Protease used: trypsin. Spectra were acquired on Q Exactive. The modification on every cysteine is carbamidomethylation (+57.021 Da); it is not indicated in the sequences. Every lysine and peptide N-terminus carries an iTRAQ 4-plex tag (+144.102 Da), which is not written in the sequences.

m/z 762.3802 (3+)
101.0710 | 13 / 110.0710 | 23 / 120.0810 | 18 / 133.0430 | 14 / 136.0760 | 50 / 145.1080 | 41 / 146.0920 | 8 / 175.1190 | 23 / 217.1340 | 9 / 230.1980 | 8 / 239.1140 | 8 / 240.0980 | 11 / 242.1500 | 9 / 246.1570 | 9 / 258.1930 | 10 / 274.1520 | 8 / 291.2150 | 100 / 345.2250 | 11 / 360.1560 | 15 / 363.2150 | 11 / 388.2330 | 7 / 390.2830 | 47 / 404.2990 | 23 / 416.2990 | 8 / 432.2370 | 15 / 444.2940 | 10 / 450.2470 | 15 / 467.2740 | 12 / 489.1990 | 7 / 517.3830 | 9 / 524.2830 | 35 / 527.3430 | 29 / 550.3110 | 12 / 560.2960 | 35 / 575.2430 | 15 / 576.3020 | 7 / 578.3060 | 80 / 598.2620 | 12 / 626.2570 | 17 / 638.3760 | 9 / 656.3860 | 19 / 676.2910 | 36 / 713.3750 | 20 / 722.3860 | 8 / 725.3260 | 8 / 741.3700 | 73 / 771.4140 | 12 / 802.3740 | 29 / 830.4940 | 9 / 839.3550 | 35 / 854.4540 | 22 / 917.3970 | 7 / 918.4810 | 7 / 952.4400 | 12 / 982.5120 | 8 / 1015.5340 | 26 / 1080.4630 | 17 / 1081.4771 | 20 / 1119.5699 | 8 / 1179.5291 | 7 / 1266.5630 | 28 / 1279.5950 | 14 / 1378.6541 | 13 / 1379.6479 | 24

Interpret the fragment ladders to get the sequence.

The precursor ion (m/z 762.3802, charge 3+) has a neutral mass of 2284.119 Da.

y ions in order from the C-terminus, measured from water plus a proton (19.018):
y1 291.2150: +272.1972 = K(+144.10)
y2 390.2830: +99.0680 = V
y3 527.3430: +137.0600 = H
y4 656.3860: +129.0430 = E
y5 771.4140: +115.0280 = D
y6 918.4810: +147.0670 = F
y7 1015.5340: +97.0530 = P
Subtracting the last y ion from MH+: 1269.59 = unidentified residues

Start at 1.007 (a proton) and follow the b series from the N-terminus:
b2 363.2150: +362.2077 = a gap that may be A + F, after taking off the terminal +144.10 (this step gives no order)
b3 450.2470: +87.0320 = S
b4 578.3060: +128.0590 = Q
b5 741.3700: +163.0640 = Y
b6 854.4540: +113.0840 = L/I
b7 982.5120: +128.0580 = Q

Joining the ladders at b 982.5120 and y 1015.5340: 288.09 = a gap that may be C(+57.02) + Q (this step gives no order)

The steps fix <362.2077>SQYLQ<288.09>PFDEHVK, where a mass stands for residues that they leave open. Leu and Ile weigh the same, so both are written L.

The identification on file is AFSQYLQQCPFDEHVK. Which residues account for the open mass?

362.2077 = (itraq4)-AF (calculated 362.208)
288.09 = QC(cam) (calculated 288.089)
Whole peptide: calculated 2284.119 Da, measured 2284.119.

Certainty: 99%
Labelled peaks: 101.0710 [Imm-Q] | 110.0710 [Imm-H] | 120.0810 [Imm-F] | 133.0430 [Imm-C(cam)] | 136.0760 [Imm-Y] | 145.1080 [cleaved tag] | 242.1500 [int. LQ] | 291.2150 [y(1)] | 360.1560 [int. PFD] | 363.2150 [b(2)] | 390.2830 [y(2)] | 432.2370 [b(3)-H2O] | 450.2470 [b(3)] | 489.1990 [int. PFDE] | 527.3430 [y(3)] | 550.3110 [a(4)] | 560.2960 [b(4)-H2O] | 578.3060 [b(4)] | 626.2570 [int. PFDEH] | 638.3760 [y(4)-H2O] | 656.3860 [y(4)] | 713.3750 [a(5)] | 725.3260 [int. PFDEHV] | 741.3700 [b(5)] | 771.4140 [y(5)] | 854.4540 [b(6)] | 918.4810 [y(6)] | 982.5120 [b(7)] | 1015.5340 [y(7)]